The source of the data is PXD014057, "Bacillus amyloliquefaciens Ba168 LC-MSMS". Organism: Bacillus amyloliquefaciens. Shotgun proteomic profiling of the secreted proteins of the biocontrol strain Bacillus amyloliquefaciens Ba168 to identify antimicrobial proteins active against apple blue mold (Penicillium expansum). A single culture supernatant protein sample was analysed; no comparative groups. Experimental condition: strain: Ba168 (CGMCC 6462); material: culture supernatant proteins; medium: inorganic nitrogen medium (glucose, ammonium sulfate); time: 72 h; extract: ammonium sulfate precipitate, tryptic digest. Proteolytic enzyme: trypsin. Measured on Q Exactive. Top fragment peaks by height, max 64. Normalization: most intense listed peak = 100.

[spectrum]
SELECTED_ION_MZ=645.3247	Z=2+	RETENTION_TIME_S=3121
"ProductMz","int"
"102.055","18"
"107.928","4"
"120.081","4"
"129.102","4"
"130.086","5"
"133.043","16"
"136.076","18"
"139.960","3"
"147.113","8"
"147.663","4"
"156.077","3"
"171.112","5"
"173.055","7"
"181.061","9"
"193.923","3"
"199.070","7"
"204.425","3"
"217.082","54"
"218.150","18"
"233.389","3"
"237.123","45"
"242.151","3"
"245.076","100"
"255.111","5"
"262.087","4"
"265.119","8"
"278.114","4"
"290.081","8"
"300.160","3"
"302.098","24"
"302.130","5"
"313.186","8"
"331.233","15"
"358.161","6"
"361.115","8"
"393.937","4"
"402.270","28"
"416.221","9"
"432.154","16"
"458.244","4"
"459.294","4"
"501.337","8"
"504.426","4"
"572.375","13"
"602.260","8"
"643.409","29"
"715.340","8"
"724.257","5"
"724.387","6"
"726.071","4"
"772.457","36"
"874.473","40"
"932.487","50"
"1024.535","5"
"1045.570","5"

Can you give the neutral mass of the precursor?
Taking the proton mass 1.00728 off the m/z and then multiplying by 2 gives 1288.635 Da.

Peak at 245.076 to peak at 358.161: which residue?
The distance between the peaks is 113.085, which fits the residue mass of leucine or isoleucine (L/I), 113.084.

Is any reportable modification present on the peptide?
Modified: yes (carbamidomethylation on C4).

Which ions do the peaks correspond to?
y1 = 147.113 | y2 = 218.150 | y3 = 331.233 | y4 = 402.270 | y5 = 501.337 | y6 = 572.375 | y7 = 643.409 | y8 = 772.457 | y9 = 932.487 | y10 = 1045.570 | b2 = 245.076 | b3 = 358.161 | y1-H2O = 129.102 | y1-NH3 = 130.086 | a2 = 217.082 | int. AV = 171.112 | int. AAV = 242.151 | int. C[Carbamidomethyl]E-CO = 262.087 | int. C[Carbamidomethyl]E = 290.081 | int. AAVA = 313.186 | int. C[Carbamidomethyl]EA = 361.115 | int. C[Carbamidomethyl]EAA = 432.154 | immonium E = 102.055 | immonium C(cam) = 133.043

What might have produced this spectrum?
DEIC[Carbamidomethyl]EAAVALAK
P(correct): 99%

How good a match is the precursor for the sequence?
From the calculated m/z, 645.3239, an error of +1.2 ppm follows.

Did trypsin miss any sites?
Zero missed sites.

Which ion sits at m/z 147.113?
Ion: y1. m/z: 147.113. Corresponds to the last residue (K), charge 1+.